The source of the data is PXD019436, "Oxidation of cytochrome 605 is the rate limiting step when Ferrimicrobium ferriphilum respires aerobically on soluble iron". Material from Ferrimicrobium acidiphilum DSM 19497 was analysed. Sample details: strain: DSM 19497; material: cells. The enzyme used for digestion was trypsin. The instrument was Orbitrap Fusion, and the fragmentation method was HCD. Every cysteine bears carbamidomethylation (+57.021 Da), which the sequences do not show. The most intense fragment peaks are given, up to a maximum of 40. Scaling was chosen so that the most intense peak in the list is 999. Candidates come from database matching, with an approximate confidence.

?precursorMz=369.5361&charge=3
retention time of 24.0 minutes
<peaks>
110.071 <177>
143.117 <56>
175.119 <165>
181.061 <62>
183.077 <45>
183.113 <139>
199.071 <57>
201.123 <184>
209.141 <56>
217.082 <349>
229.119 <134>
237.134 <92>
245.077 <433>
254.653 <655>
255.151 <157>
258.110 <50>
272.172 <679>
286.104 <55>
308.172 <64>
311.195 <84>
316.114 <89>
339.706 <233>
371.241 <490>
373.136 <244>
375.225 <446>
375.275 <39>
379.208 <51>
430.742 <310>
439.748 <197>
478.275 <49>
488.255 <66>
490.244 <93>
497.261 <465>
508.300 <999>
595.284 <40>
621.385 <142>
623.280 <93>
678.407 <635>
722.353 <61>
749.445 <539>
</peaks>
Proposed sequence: LDEAGIHVPR
Match probability: 99%
Not ruled out: none in contention
PTMs: none; Molecular formula: C48H79N15O15; Calculated mass: 1105.5880 Da; Intensity explained: 89%; Cleavages seen: 9 of 9; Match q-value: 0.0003; Source protein: NADH-quinone oxidoreductase (nqo3, A0A0D8FYQ4); Location: 27-36; Protein's organism: Ferrimicrobium acidiphilum; Cleavage: one end was not made by the enzyme
Interpreted peaks:
110.07  H immonium
175.12  y(1)
201.12  a(2)
209.14  int. HV-CO
217.08  int. DE-CO
229.12  b(2)
237.13  int. HV
245.08  int. DE
254.65  y(4)++
258.11  int. EAG
272.17  y(2)
308.17  int. GIH
311.20  y(5)++
316.11  int. DEA
339.71  y(6)++
371.24  y(3)
373.14  int. DEAG
375.23  y(7)++
379.21  int. AGIH
430.74  y(8)-H2O++
439.75  y(8)++
488.26  y(9)-H2O++
497.26  y(9)++
508.30  y(4)
621.39  y(5)
678.41  y(6)
749.45  y(7)